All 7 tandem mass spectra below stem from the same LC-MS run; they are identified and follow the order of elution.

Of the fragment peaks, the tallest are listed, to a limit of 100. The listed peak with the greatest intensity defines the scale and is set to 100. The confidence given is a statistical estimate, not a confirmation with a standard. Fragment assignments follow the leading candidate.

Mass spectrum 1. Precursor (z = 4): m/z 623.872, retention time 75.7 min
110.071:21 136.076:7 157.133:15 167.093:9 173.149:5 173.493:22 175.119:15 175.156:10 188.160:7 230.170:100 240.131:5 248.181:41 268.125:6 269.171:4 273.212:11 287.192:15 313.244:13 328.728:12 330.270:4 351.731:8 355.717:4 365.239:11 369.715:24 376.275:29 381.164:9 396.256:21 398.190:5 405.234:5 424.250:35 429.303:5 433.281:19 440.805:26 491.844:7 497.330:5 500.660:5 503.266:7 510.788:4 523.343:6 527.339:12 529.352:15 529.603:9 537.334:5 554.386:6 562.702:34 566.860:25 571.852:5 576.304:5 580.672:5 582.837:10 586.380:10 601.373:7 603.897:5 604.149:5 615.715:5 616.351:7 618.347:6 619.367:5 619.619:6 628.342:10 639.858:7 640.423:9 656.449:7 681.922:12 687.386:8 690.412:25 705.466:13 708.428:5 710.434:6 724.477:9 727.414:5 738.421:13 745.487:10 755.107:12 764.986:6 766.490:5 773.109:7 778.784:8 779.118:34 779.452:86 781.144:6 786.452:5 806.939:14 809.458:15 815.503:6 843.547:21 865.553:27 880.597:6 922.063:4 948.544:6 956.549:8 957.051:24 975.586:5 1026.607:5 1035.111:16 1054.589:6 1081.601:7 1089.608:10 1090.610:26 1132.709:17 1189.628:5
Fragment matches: 376.28 [y1]; 523.34 [y2]; 880.60 [y3]; 440.81 [y3^2]; 571.85 [y5^2]; 500.66 [y6^3]; 922.06 [y9^2]; 1035.11 [y11^2]; 690.41 [y11^3]; 287.19 [b1]; 424.25 [b2]; 806.94 [b10^2]; 1026.61 [y11-17^2]; 396.26 [a2]; 619.37 [precursor-18^4]; 619.62 [precursor-17^4]; 110.07 [H immonium]; 230.17 [cleaved tag]
Match: (tmt)-GHPETLEK(tmt)FDK(tmt)FK(tmt) - 99%
Cleavages seen: 8 of 12

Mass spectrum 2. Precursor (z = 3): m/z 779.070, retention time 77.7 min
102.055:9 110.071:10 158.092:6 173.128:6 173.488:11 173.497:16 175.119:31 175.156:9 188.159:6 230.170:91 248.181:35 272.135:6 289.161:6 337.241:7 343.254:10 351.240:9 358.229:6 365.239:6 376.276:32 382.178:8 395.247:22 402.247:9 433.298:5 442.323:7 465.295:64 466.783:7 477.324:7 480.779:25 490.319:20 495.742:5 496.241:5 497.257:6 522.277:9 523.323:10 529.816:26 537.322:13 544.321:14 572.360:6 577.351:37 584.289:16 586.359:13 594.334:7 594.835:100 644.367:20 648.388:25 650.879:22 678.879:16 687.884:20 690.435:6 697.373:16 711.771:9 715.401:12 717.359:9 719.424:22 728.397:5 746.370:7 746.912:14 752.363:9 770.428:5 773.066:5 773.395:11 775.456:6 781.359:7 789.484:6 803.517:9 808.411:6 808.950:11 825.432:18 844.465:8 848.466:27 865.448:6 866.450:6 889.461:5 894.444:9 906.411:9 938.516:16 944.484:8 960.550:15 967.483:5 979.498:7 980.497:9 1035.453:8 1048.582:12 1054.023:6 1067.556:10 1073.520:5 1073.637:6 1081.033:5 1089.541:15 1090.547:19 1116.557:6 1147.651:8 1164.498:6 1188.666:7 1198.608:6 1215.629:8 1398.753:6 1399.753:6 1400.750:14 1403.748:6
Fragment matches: 175.12 [y1]; 289.16 [y2]; 402.25 [y3]; 906.41 [y7]; 1035.45 [y8]; 1164.50 [y9]; 351.24 [b2^2]; 465.30 [b4^2]; 529.82 [b5^2]; 586.36 [b6^2]; 650.88 [b7^2]; 715.40 [b8^2]; 967.48 [b12^2]; 158.09 [y1-17]; 272.14 [y2-17]; 577.35 [b6-18^2]; 770.43 [b9-18^2]; 894.44 [b11-17^2]; 773.07 [precursor-18^3]; 773.40 [precursor-17^3]; 102.06 [E immonium]; 230.17 [cleaved tag]
Match: (tmt)-NK(tmt)IDELEEQC(cam)SEINR - 99%
Cleavages seen: 9 of 14

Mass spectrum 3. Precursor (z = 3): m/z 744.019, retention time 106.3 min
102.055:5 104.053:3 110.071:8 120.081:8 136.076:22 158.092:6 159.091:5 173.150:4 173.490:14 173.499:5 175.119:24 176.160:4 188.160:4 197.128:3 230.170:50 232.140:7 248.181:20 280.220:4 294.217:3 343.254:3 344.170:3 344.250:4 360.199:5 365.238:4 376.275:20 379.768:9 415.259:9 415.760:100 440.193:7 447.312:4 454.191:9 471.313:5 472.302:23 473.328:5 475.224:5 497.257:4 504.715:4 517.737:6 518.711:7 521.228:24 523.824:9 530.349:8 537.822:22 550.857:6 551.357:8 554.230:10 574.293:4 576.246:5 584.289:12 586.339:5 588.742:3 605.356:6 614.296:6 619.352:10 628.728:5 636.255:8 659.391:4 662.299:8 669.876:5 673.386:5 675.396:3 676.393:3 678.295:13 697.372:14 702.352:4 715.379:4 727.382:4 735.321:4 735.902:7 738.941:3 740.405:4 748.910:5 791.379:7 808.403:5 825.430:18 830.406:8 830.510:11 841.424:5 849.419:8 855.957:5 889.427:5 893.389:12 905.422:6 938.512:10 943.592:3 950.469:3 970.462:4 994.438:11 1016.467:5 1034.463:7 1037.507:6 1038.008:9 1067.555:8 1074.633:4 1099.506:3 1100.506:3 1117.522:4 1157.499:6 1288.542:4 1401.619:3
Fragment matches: 175.12 [y1]; 232.14 [y2]; 475.22 [y4]; 574.29 [y5]; 702.35 [y6]; 849.42 [y7]; 950.47 [y8]; 343.25 [b1]; 471.31 [b2]; 586.34 [b3]; 715.38 [b4]; 830.41 [b5]; 1016.47 [b7]; 1117.52 [b8]; 158.09 [y1-17]; 697.37 [b4-18]; 1099.51 [b8-18]; 102.06 [E immonium]; 120.08 [F immonium]; 136.08 [Y immonium]; 230.17 [cleaved tag]; 1100.51 [b8-18 M+1]
Match: (tmt)-LQDEDEGTYTFQVQDGR - 98%
Cleavages seen: 14 of 16
Likely co-fragmented peptide: (tmt)-K(tmt)GADIMYTGTVDC(cam)WR, 3+, precursor 744.38. Ions: 521.23 [y3]; 636.26 [y4]; 735.32 [y5]; 830.51 [b4]; 893.39 [y7]; 943.59 [b5]; 994.44 [y8]; 1074.63 [b6]; 1157.50 [y9]; 1288.54 [y10]; 1401.62 [y11]

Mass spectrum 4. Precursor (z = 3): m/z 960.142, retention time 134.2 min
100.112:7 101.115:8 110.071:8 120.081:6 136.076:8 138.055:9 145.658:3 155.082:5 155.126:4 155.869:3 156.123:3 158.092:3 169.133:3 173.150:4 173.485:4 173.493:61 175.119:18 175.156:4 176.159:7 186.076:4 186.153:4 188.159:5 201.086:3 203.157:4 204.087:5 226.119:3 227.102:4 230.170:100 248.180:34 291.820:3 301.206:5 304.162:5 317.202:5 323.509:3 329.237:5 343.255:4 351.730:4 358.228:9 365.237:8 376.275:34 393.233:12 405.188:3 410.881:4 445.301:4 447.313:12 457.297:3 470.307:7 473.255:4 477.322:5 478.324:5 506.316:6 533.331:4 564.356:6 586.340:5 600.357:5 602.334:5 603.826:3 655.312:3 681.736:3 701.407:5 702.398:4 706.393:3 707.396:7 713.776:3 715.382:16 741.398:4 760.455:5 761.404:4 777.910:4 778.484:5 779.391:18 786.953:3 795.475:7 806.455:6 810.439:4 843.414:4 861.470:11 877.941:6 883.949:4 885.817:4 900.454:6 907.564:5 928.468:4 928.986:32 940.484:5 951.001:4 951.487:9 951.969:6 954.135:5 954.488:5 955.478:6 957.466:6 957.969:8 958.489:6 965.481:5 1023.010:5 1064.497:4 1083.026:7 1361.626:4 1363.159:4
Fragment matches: 376.28 [y1]; 447.31 [y2]; 707.40 [y4]; 965.48 [y6]; 358.23 [b1]; 600.36 [b3]; 715.38 [b4]; 779.39 [b11^2]; 843.41 [b12^2]; 957.47 [b14^2]; 954.14 [precursor-18^3]; 230.17 [cleaved tag]; 957.97 [b14^2 M+1]
Match: (tmt)-QLEDERNSLQDQLDEEMEAK(tmt) - 90%
Cleavages seen: 9 of 19

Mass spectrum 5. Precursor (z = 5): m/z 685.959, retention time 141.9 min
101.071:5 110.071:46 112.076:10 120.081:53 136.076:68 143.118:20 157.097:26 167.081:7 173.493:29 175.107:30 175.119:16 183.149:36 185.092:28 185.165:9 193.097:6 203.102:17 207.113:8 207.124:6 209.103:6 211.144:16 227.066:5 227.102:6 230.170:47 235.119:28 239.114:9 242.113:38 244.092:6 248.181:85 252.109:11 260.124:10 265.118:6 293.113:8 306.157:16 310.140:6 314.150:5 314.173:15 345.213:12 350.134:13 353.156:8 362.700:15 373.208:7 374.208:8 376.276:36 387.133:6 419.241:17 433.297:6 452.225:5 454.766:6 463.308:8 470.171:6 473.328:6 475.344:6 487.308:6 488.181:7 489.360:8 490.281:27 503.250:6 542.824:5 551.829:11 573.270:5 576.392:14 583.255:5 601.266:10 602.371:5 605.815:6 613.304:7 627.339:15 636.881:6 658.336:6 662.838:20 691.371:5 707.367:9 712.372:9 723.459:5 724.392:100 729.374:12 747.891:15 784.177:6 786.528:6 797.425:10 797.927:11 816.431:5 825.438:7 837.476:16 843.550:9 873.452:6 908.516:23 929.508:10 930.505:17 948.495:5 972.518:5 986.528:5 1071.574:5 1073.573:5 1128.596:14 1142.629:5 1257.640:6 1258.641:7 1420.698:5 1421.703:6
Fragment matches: 175.12 [y1]; 306.16 [y2]; 419.24 [y3]; 490.28 [y4]; 627.34 [y5]; 314.17 [y5^2]; 724.39 [y6]; 362.70 [y6^2]; 837.48 [y7]; 908.52 [y8]; 1071.57 [y9]; 1128.60 [y10]; 1257.64 [y11]; 1420.70 [y12]; 602.37 [b4]; 707.37 [y6-17]; 350.13 [YEG internal]; 353.16 [THN internal]; 374.21 [PIY internal]; 452.23 [VTHN internal]; 503.25 [PIYE internal]; 110.07 [H immonium]; 136.08 [Y immonium]; 230.17 [cleaved tag]; 1258.64 [y11 M+1]; 1421.70 [y12 M+1]
Match: (tmt)-TTGIVLDSGDGVTHNVPIYEGYALPHAIMR - 90%
Cleavages seen: 13 of 29

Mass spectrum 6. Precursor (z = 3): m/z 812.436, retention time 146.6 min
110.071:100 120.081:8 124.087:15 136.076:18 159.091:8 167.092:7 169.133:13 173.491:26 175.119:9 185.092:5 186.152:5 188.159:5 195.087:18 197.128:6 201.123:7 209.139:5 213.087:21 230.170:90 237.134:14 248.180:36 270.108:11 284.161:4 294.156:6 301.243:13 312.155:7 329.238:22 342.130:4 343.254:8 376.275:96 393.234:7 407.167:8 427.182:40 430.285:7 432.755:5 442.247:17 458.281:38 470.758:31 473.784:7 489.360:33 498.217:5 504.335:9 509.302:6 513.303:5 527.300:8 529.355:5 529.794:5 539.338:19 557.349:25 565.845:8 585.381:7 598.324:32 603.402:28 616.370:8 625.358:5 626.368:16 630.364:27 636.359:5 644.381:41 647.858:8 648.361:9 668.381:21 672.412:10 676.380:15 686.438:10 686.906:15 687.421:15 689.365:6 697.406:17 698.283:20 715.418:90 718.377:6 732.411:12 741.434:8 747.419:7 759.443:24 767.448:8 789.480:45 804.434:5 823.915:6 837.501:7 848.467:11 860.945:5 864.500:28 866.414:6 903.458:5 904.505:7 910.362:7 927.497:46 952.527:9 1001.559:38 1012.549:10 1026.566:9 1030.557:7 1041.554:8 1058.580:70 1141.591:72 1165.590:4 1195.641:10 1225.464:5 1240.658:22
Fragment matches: 376.28 [y1]; 489.36 [y2]; 603.40 [y3]; 789.48 [y4]; 904.51 [y5]; 1001.56 [y6]; 1058.58 [y7]; 529.79 [y7^2]; 1195.64 [y8]; 598.32 [y8^2]; 647.86 [y9^2]; 860.95 [y13^2]; 329.24 [b1]; 458.28 [b2]; 557.35 [b3]; 644.38 [b4]; 715.42 [b5]; 927.50 [b7]; 1026.57 [b8]; 1141.59 [b9]; 1240.66 [b10]; 689.37 [b11^2]; 823.92 [b14^2]; 1041.55 [y7-17]; 539.34 [b3-18]; 626.37 [b4-18]; 697.41 [b5-18]; 301.24 [a1]; 430.29 [a2]; 529.36 [a3]; 687.42 [a5]; 167.09 [HG-28 internal]; 185.09 [PD-28 internal]; 195.09 [HG internal]; 209.14 [VH-28 internal]; 213.09 [PD internal]; 237.13 [VH internal]; 270.11 [GPD internal]; 294.16 [VHG internal]; 312.16 [PDV internal]; 407.17 [HGPD internal]; 427.18 [PDVD internal]; 110.07 [H immonium]; 159.09 [W immonium]; 230.17 [cleaved tag]; 648.36 [y9^2 M+1]
Match: (tmt)-VEVSAPDVDVHGPDWNLK(tmt) - 99%
Cleavages seen: 16 of 17

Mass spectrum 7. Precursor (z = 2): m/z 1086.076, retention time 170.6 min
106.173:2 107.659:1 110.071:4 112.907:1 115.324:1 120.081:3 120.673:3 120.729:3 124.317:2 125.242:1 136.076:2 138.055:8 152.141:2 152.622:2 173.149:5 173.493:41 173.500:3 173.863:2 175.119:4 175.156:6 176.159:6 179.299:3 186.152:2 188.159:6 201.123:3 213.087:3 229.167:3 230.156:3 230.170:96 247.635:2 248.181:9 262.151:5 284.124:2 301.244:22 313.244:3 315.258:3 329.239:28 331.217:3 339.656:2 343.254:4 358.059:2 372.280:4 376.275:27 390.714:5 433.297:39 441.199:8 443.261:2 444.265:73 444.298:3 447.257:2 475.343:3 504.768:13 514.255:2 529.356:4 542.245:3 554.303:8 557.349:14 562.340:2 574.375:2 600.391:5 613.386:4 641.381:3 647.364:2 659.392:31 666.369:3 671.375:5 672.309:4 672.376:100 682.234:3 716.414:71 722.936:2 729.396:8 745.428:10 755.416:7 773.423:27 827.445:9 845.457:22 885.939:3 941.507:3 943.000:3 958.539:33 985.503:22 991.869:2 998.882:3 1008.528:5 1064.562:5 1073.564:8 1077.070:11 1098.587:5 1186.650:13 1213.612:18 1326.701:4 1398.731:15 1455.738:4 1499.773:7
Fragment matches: 376.28 [y1]; 433.30 [y2]; 562.34 [y3]; 659.39 [y4]; 716.41 [y5]; 845.46 [y6]; 958.54 [y7]; 1073.56 [y8]; 1186.65 [y9]; 1398.73 [y11]; 1499.77 [y12]; 329.24 [b1]; 444.27 [b2]; 557.35 [b3]; 672.38 [b4]; 773.42 [b5]; 985.50 [b7]; 1098.59 [b8]; 1213.61 [b9]; 1326.70 [b10]; 1455.74 [b11]; 641.38 [y4-18]; 827.45 [y6-18]; 941.51 [y7-17]; 755.42 [b5-18]; 301.24 [a1]; 529.36 [a3]; 745.43 [a5]; 1077.07 [precursor-18^2]; 213.09 [PD internal]; 284.12 [EGP internal]; 441.20 [PDLD internal]; 230.17 [cleaved tag]
Match: (tmt)-VDIDTPDLDIEGPEGK(tmt) - 99%
Cleavages seen: 14 of 15

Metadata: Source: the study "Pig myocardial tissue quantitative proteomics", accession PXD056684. Organism: Sus scrofa domesticus. Recorded for this sample: strain: Large White; material: myocardial tissue. Digested with trypsin. For these measurements the instrument was Orbitrap Fusion and fragmentation was done by HCD.